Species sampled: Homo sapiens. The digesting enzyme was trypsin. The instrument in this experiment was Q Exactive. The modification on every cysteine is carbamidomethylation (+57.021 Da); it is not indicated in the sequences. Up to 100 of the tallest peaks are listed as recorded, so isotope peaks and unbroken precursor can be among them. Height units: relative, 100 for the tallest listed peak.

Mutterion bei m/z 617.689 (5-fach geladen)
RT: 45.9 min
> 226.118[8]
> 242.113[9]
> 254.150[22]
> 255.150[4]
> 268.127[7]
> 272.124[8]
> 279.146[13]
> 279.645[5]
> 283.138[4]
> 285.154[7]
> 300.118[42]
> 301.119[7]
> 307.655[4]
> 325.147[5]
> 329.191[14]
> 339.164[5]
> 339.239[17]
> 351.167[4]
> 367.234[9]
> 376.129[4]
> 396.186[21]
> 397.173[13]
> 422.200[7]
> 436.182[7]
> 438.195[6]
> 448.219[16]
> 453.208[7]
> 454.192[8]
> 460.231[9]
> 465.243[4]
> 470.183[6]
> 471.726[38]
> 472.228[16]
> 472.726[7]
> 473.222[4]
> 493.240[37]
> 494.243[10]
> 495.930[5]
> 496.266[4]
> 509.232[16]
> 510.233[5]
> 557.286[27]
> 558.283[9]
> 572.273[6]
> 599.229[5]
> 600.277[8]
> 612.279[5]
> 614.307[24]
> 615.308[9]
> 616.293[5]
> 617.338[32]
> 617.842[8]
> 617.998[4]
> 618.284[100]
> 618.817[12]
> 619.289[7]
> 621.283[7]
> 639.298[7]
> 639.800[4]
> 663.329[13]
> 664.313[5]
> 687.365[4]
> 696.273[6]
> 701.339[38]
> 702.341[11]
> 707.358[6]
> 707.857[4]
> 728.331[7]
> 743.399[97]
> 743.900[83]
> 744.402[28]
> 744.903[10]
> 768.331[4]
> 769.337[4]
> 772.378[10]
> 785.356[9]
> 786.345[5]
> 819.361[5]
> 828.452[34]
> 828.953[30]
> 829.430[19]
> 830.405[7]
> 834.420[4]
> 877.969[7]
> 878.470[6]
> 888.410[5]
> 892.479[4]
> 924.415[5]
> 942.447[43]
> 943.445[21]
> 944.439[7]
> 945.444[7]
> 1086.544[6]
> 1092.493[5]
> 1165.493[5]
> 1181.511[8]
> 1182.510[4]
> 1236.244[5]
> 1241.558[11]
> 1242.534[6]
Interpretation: GLP[+15.9949]GPP[+15.9949]GAPGPQGFQGPP[+15.9949]GEP[+15.9949]GEP[+15.9949]GASGPMGPR - long shot, 15%; else GLPGPP[+15.9949]GAP[+15.9949]GPQGFQGPP[+15.9949]GEP[+15.9949]GEP[+15.9949]GASGPMGPR - long shot, 15%
Observed mass: 3083.409 Da
Fragment matches, taking the likeliest candidate:
ion	m/z
y10	942.447
int(P[+15.9949]GE)	300.118
y7	701.339
y10^2	471.726
int(PP[+15.9949]GAPG)	493.240
y5	557.286
y6	614.307
int(QGPP[+15.9949])	396.186
y10 isotope	943.445
y10^2 isotope	472.228
int(P[+15.9949]GPP[+15.9949]GA)	509.232
y3	329.191
int(PP[+15.9949]GE)	397.173
y5^2	279.146
y13	1241.558
y7 isotope	702.341
y8	772.378
int(PP[+15.9949]GAPG) isotope	494.243
y4	460.231
int(P[+15.9949]GA)	242.113
y6 isotope	615.308
int(GAP)	226.118
y13^2	621.283
int(P[+15.9949]GE) isotope	301.119
y10^2 2nd isotope	472.726
int(P[+15.9949]GP)	268.127
int(P[+15.9949]GPP[+15.9949]G)	438.195
int(P[+15.9949]GEP[+15.9949]GE)	599.229
y13-H2O^2	612.279
int(GPP[+15.9949]G)	325.147
int(P[+15.9949]GPP[+15.9949]GA) isotope	510.233
int(PP[+15.9949]GA)	339.164
y17^2	819.361
y6^2	307.655
int(GPQ)	283.138